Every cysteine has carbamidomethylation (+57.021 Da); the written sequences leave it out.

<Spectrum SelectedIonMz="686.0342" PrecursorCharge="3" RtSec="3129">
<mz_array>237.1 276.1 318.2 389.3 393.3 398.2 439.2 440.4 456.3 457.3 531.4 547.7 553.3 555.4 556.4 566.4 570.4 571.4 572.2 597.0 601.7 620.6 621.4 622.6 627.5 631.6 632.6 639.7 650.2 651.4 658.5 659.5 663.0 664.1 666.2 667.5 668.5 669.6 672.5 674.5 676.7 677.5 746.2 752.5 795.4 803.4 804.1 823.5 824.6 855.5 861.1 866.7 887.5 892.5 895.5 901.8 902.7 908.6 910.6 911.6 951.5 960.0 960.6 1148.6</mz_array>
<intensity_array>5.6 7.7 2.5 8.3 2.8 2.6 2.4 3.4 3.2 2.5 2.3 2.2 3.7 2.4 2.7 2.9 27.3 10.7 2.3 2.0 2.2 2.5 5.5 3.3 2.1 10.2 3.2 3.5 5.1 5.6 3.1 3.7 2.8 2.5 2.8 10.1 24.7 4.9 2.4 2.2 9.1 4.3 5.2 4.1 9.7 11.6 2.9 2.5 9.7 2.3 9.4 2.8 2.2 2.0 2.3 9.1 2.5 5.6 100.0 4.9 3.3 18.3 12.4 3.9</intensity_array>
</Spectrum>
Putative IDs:
1. HVVDTNEISTK(+8.01)EEIQAVK(+8.01): 99%
Theoretical neutral mass: 2055.0819 Da | Precursor mass error: -0.5 ppm | Explained intensity: 49% | Cleavages seen: 11 of 17 | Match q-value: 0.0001 | Protein's organism: Staphylococcus aureus | Order taken from the database: T5-E7, I14-Q15, A16-K18
Annotated peaks: 566.4 [y5], 824.6 [y7], 960.6 [y8], 531.4 [y9 2+], 631.6 [y11 2+], 803.4 [y14 2+], 861.1 [y15 2+], 910.6 [y16 2+], 960.0 [y17 2+], 795.4 [b7], 908.6 [b8], 866.7 [b15 2+], 318.2 [b3-H2O], 389.3 [b7-H2O 2+], 901.8 [y16-H2O 2+ or b16 2+]

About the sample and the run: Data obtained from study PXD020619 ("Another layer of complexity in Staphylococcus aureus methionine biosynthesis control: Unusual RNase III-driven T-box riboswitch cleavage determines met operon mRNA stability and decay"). Source organism: Staphylococcus aureus subsp. aureus str. Newman. Digestion protease: trypsin. MS2 fragmentation method: CID. The fragment scans are low resolution (about ±0.5 m/z).